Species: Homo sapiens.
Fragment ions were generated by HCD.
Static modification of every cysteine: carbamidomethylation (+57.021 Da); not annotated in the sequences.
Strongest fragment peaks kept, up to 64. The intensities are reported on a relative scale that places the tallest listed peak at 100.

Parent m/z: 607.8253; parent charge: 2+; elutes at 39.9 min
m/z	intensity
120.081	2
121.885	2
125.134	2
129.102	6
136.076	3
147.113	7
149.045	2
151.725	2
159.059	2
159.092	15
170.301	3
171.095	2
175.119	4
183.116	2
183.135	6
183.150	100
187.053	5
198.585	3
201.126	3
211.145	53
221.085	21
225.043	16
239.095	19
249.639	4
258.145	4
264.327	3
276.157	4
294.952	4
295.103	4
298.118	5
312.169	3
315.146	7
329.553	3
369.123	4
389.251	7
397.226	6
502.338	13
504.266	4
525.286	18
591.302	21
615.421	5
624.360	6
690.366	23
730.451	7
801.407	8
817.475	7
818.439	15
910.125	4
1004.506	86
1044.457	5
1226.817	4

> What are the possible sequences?
1. PIWQVSEVEK: secure

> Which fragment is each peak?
[(129.102, "y1-H2O"), (147.113, "y1"), (159.092, "imm. W"), (183.150, "a2"), (211.145, "b2"), (258.145, "y2-H2O"), (276.157, "y2"), (315.146, "internal WQ"), (397.226, "b3"), (504.266, "y4"), (525.286, "b4"), (591.302, "y5"), (624.360, "b5"), (690.366, "y6"), (801.407, "y7-NH3"), (818.439, "y7"), (1004.506, "y8")]

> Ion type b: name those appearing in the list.
b2, b3, b4 and b5.

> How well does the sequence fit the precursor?
Calculated m/z: 607.8244; error: +1.4 ppm.

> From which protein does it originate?
Paraneoplastic antigen-like protein 5 (PNMA5, Q96PV4), residues 187 to 196.